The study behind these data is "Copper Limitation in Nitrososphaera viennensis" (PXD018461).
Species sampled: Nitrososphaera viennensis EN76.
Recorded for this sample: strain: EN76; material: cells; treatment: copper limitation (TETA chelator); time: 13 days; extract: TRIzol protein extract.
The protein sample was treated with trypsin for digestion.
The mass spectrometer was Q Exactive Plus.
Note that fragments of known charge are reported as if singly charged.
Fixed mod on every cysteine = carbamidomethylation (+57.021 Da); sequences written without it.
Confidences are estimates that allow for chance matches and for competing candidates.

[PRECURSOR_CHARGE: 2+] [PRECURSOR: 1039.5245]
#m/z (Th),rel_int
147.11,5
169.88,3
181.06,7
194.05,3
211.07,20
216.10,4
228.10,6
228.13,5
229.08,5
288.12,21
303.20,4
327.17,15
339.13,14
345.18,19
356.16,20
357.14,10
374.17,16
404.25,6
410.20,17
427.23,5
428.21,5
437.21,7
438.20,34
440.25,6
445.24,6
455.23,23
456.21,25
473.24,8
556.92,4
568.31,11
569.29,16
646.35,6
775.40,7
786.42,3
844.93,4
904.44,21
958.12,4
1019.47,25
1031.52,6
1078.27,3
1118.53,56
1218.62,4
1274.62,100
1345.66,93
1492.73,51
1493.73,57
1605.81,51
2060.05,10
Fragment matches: {"y1": 147.11, "y3": 303.20, "y4": 404.25, "y7": 646.35, "y8": 775.40, "y9": 904.44, "y10": 1019.47, "y11": 1118.53, "y13": 1274.62, "y14": 1345.66, "y15": 1492.73, "y16": 1605.81, "b2": 216.10, "b4": 374.17, "b5": 473.24, "b4-H2O": 356.16, "b4-NH3": 357.14, "b5-H2O": 455.23, "b5-NH3": 456.21, "b6-H2O": 568.31, "b6-NH3": 569.29, "b8-H2O": 786.42, "a5": 445.24, "AGV internal": 228.13, "SGTV internal": 345.18, "y15 13C": 1493.73}
Proposed peptide: QSGTVIFAGVVDEEGNATGVK
Assignment confidence: 0.99
Not ruled out: none close
Precursor error: +0.8 ppm; Share of listed intensity explained: 76%; Residues whose order the peaks leave open: Q1-S2, G3-T4, G9-V10, G15-A17, G19-V20